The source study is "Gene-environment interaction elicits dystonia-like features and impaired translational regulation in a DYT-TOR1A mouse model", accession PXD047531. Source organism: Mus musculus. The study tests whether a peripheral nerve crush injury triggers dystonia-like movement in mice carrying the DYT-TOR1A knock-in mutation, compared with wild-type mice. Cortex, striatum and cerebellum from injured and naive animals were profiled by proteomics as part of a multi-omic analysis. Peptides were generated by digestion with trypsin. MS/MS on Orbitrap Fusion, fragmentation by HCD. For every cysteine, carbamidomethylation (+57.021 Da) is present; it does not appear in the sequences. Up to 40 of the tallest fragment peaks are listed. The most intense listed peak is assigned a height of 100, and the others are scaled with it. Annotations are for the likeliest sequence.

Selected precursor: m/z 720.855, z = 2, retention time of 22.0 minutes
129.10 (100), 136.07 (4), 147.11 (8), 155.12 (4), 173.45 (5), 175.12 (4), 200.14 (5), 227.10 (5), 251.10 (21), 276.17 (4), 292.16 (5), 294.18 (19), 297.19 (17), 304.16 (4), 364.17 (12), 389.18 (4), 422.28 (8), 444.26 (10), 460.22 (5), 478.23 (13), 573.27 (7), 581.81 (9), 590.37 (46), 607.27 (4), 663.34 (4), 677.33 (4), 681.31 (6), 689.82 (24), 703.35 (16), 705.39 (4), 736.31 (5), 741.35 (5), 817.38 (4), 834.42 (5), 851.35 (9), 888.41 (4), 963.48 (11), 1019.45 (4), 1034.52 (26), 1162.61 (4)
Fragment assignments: 147.11 -> y1+; 294.18 -> y2+; 422.28 -> y3+; 590.37 -> y5+; 705.39 -> y6+; 963.48 -> y8+; 1034.52 -> y9+; 1162.61 -> y10+; 581.81 -> y10++; 663.34 -> y11++; 478.23 -> b4+; 607.27 -> b5+; 736.31 -> b6+; 851.35 -> b7+; 129.10 -> y1-H2O+; 276.17 -> y2-H2O+; 389.18 -> b3-H2O+; 460.22 -> b4-H2O+; 251.10 -> a2+; 200.14 -> KA internal; 292.16 -> YK internal; 297.19 -> PAK internal; 444.26 -> PAKF internal; 136.07 -> immonium Y
Top candidate: DYKAEEDPAKFK [0.99]
Modifications: none
Calculated monoisotopic mass: 1439.6933 Da
Matched intensity: 75%
Cleavages seen: 10 of 11
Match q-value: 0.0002
Protein: Phosphatidylinositol transfer protein alpha isoform (Pitpna, P53810)
Position in protein: 154-165
Neutral mass: 1439.695 Da
Residues the ladder does not order: P8-A9